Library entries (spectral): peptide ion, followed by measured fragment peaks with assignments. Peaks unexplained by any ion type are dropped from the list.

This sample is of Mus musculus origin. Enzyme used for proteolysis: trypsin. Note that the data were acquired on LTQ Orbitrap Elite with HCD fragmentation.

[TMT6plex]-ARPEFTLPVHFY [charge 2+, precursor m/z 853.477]
110.071 100 H immonium
120.081 14 F immonium
230.171 7 cleaved tag
257.140 23 int. HF-CO
285.135 20 int. HF
301.208 4 b1
329.150 5 y2
334.186 5 int. PVH
440.281 9 b2-NH3
466.206 5 y3
466.265 11 b6++
522.806 18 b7++
571.332 18 b8++
620.867 6 b9++
666.380 6 b4-NH3
683.405 6 b4
813.447 7 b5-NH3
903.527 9 a6
914.493 10 b6-NH3
931.520 11 b6
1016.609 30 a7
1027.580 10 b7-NH3
1044.605 14 b7
1141.663 6 b8
1212.731 87 a9
1240.726 13 b9
Certainty: probable, 90%

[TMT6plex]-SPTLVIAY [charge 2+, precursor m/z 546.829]
136.076 16 Y immonium
182.081 24 y1
230.170 18 cleaved tag
253.119 7 y2
317.202 18 b1
515.305 26 b3
600.396 22 a4
628.387 100 b4
727.454 62 b5
Certainty: confident, 99%

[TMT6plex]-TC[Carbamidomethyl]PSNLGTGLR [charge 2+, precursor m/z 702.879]
158.092 21 y1-NH3
175.119 67 y1
230.170 100 cleaved tag
299.137 16 int. PSN
303.224 32 a1
328.198 13 y3-NH3
331.218 46 b1
345.224 10 y3
412.218 12 int. PSNL
463.254 26 a2
486.267 10 y5-NH3
491.252 47 b2
503.295 17 y5
616.375 14 y6
693.873 13 prec-H2O++
713.394 12 y7-NH3
761.380 12 a5
789.377 64 b5
874.462 13 a6
902.460 15 b6
914.506 71 y9
959.485 18 b7
1074.538 37 y10
1117.550 14 b9
Certainty: confident, 99%

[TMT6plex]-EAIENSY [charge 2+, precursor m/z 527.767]
102.055 5 E immonium
136.076 39 Y immonium
182.081 37 y1
230.169 17 cleaved tag
359.213 38 b1
402.257 16 a2
430.249 100 b2
515.343 18 a3
543.332 65 b3
672.376 57 b4
Certainty: confident, 99%

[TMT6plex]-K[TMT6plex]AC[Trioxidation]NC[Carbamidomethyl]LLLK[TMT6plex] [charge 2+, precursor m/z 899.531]
230.170 100 cleaved tag
274.122 3 int. C[Carbamidomethyl]L
275.081 8 int. NC[Carbamidomethyl]
376.276 77 y1
388.165 9 int. NC[Carbamidomethyl]L
462.256 6 b4++
489.360 49 y2
559.434 27 a1
587.428 83 b1
602.446 31 y3
630.471 18 a2
658.465 47 b2
715.530 12 y4
858.542 4 y5-NH3
875.561 12 y5
923.506 14 b4
972.569 3 y6-NH3
989.602 21 y6
1055.538 4 a5
1083.531 9 b5
Certainty: probable, 90%

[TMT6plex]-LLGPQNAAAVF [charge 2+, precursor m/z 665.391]
120.081 8 F immonium
143.118 8 int. LG-CO
158.093 5 int. NA-CO
166.087 7 y1
171.113 3 int. LG
186.088 6 int. NA
226.119 11 int. PQ
230.171 14 cleaved tag
265.155 5 y2
283.140 4 int. GPQ
315.259 7 a1
340.162 9 int. PQN
343.254 18 b1
397.184 4 int. GPQN
456.338 36 b2
513.361 100 b3
710.476 7 a5
738.472 57 b5
852.515 23 b6
923.550 13 b7
994.589 12 b8
1065.625 5 b9
Certainty: confident, 99%